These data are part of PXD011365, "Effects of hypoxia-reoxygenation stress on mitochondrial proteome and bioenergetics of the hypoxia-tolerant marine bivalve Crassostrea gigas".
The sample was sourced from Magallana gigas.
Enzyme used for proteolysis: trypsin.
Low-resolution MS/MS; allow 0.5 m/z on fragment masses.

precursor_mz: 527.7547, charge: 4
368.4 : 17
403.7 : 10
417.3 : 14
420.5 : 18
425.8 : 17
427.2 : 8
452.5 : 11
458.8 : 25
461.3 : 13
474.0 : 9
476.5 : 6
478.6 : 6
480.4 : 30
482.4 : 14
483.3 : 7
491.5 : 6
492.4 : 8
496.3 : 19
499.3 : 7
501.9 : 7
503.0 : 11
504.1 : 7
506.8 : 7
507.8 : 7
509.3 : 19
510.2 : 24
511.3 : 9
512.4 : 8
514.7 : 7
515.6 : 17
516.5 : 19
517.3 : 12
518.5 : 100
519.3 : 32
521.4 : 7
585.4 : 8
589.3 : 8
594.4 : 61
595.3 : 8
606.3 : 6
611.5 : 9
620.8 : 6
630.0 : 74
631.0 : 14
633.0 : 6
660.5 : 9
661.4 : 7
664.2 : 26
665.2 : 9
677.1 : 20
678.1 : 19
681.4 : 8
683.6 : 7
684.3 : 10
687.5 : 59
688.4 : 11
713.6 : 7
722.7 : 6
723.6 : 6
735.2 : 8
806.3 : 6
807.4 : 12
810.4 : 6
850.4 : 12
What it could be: {"WM(ox)ESNADAEVEDLKAQKK": "90%"}
PTMs: oxidation on M2; Calculated monoisotopic mass: 2106.9892 Da; Precursor error: +0.2 ppm; Explained intensity: 29%; Bond coverage: 5 of 17; Order taken from the database: W1-N5, E9-V10, E11-K18
Labelled peaks: 480.4: y8^2; 594.4: y10^2; 630.0: y11^2; 664.2: b5; 665.2: b5 13C; 687.5: y12^2; 735.2: b6; 850.4: b7